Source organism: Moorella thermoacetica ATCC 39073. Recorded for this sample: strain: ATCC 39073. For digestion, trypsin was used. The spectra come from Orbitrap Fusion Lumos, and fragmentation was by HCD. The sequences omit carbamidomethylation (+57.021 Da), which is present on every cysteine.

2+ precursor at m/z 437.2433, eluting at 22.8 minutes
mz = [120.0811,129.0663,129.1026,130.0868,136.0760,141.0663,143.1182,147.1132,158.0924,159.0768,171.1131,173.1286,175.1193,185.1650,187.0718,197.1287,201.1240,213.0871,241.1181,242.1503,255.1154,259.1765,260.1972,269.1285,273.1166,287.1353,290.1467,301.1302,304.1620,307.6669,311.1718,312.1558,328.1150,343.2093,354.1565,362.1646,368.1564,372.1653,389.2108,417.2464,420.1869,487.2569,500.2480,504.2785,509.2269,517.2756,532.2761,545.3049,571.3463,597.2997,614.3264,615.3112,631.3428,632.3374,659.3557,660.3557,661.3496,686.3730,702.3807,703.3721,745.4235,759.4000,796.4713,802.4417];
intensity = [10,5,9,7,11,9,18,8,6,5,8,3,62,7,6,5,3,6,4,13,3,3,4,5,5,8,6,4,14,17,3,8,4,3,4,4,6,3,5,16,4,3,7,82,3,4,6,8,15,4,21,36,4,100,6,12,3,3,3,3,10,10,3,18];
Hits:
1. AGIQSIER (confidence 0.99)
Modified residues: none | Matched intensity: 64% | Bond coverage: 7 of 7 | From protein: Amino acid ABC transporter membrane protein, PAAT family (Moth_1127, Q2RJE8) | Protein positions: 124-131 | Taxon: Moorella thermoacetica | Neutral mass: 872.472 Da | Order not shown by the fragments: none
Fragment matches: 632.3374 is y5, 504.2785 is y4, 175.1193 is y1, 615.3112 is y5-NH3, 614.3264 is y5-H2O, 143.1182 is internal GI-CO, 802.4417 is y7, 307.6669 is y5-H2O++, 417.2464 is y3, 304.1620 is y2, 242.1503 is b3, 745.4235 is y6, 171.1131 is internal GI, 287.1353 is y2-NH3, 158.0924 is y1-NH3, 129.0663 is b2, 173.1286 is internal SI-CO, 201.1240 is internal SI, 487.2569 is y4-NH3